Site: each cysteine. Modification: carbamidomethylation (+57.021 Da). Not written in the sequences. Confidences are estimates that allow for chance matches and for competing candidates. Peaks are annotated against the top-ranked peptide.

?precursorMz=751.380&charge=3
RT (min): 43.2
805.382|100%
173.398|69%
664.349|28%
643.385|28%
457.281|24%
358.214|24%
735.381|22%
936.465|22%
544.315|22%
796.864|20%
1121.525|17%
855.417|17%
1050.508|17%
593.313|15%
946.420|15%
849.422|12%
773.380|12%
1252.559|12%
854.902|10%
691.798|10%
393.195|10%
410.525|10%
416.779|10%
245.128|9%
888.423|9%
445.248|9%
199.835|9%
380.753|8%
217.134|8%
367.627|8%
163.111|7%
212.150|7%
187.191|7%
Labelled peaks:
245.13 → y4-NH3++
358.21 → int. PFL
393.20 → y3
445.25 → int. SPFL
457.28 → int. PFLV
544.32 → b5
593.31 → y5
643.39 → b6
664.35 → y6
691.80 → y13-NH3++
735.38 → y7
773.38 → y15-CH4SO++
796.86 → y15-NH3++
805.38 → y15++
849.42 → y8
854.90 → y16++
936.47 → y9
1050.51 → y10
1121.53 → y11
Proposed peptides: {"VSPFLVPLMM(ox)ANSNAASISMR": 0.50, "VSPFLVPLM(ox)MANSNAASISMR": 0.45}
From protein: 3-oxoacyl-[acyl-carrier-protein] synthase 2 (fabF2, A0A0D8FRM2)
Position in protein: 123-143

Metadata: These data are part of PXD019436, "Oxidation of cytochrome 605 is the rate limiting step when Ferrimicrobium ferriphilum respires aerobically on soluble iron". The specimen is from Ferrimicrobium acidiphilum DSM 19497. Sample conditions: run type: fraction series; strain: DSM 19497; material: cells; fraction: basic reverse phase fraction 07. Protein digestion was performed with trypsin. Instrument: Orbitrap Fusion (fragmentation by HCD).